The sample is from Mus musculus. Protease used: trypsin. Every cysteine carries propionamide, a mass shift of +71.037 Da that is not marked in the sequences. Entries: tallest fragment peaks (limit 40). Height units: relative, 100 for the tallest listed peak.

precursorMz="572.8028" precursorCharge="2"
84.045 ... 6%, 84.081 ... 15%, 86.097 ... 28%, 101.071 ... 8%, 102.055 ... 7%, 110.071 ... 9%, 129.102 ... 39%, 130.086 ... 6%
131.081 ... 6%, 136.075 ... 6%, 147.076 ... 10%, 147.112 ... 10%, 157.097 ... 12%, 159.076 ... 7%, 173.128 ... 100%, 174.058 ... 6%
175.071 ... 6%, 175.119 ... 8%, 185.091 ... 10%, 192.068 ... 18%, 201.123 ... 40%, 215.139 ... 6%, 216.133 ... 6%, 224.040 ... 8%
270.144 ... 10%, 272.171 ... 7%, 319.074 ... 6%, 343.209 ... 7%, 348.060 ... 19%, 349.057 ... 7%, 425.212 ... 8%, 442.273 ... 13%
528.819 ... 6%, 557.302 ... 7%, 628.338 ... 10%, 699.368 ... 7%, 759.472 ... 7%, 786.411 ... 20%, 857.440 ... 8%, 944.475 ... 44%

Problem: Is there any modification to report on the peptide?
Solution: None.

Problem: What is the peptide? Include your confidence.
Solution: TVSASAADVAPR
Confidence in the match: secure, 99%
Lower-ranked matches: none in contention

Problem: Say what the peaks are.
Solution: 131.08 = int(SA-CO); 159.08 = int(SA); 173.13 = a2; 175.12 = y1; 201.12 = b2; 270.14 = b3-H2O; 272.17 = y2; 343.21 = y3; 442.27 = y4; 557.30 = y5; 628.34 = y6; 699.37 = y7; 786.41 = y8; 857.44 = y9; 944.48 = y10

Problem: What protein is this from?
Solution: Tyrosine-protein phosphatase non-receptor type 21 (Ptpn21, Q62136), residues 656 to 667.

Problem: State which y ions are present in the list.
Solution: y1, y2, y3, y4, y5, y6, y7, y8, y9 and y10.

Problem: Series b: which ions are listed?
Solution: b2.

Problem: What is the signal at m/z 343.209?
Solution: m/z 343.209 = y3; the last 3 residues (APR), charge 1+.